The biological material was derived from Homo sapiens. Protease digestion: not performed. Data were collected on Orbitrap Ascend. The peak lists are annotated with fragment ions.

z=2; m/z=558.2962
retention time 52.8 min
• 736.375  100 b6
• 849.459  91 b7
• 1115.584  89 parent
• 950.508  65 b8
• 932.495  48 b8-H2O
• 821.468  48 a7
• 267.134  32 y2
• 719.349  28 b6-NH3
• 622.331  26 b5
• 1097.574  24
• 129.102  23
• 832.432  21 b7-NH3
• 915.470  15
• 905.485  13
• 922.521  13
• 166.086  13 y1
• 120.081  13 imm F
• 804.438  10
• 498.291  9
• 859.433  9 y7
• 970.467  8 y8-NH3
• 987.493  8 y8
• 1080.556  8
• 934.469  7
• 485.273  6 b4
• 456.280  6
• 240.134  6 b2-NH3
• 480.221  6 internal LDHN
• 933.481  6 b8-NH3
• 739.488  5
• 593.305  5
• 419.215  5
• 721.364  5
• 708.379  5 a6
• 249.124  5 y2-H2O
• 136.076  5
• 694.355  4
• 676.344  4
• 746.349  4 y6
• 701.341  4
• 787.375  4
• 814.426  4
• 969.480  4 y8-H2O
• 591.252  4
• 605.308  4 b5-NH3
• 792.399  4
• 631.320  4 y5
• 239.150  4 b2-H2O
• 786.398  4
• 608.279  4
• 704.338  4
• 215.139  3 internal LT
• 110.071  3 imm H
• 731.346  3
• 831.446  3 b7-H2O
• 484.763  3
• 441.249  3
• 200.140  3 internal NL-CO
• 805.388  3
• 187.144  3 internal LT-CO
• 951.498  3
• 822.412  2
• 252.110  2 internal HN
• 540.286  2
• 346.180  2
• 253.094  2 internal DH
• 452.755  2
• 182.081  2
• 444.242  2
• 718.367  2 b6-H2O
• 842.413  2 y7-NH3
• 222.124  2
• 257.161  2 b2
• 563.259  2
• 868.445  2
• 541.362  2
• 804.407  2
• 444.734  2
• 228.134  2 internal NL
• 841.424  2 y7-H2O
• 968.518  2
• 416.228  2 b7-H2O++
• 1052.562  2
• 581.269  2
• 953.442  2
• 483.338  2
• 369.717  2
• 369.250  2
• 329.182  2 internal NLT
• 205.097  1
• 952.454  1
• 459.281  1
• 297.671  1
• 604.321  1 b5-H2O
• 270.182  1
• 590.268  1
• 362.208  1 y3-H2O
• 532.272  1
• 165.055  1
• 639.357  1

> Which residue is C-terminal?
F, that is, phenylalanine.

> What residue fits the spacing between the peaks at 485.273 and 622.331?
The two peaks differ by 137.058; this matches histidine (H), residue mass 137.059.

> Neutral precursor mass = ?
1114.578 Da = 2 × (m/z − 1.00728).

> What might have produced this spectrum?
* KQLDHNLTF (0.99)

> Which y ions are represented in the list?
y1, y2, y5, y6, y7 and y8.

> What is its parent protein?
NADPH oxidase 1 (NOX1, Q9Y5S8), residues 92 to 100.

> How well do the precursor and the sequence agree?
Computed m/z 558.2958, giving +0.7 ppm error.